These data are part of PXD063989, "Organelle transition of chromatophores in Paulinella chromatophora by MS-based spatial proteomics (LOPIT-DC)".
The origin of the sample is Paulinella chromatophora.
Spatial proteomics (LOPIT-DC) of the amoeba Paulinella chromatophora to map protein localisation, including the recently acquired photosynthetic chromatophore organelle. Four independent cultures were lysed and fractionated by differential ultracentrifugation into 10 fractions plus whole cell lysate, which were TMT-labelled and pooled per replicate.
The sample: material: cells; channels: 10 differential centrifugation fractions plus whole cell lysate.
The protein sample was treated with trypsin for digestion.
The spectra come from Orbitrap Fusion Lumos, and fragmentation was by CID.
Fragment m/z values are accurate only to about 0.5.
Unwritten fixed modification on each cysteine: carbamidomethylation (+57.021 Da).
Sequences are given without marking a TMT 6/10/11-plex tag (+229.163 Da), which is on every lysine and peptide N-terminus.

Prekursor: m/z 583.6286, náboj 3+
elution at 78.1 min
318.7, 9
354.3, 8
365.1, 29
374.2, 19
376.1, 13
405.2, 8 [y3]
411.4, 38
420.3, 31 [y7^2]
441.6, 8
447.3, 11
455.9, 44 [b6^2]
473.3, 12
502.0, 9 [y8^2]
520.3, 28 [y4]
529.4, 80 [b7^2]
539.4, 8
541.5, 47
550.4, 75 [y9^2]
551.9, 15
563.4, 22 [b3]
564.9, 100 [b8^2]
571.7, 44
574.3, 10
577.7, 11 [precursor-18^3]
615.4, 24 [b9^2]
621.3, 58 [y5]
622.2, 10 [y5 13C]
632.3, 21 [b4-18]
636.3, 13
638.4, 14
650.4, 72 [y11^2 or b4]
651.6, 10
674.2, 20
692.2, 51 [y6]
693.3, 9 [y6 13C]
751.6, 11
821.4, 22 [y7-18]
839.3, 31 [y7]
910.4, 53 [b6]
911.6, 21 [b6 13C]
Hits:
- GYISPYFATDTER [confident]
Modifications: only the fixed ones | Chemical formula: C77[13C]4H118N17[15N]O25 | Theoretical neutral mass: 1747.8620 Da | Mass error: +1.1 ppm | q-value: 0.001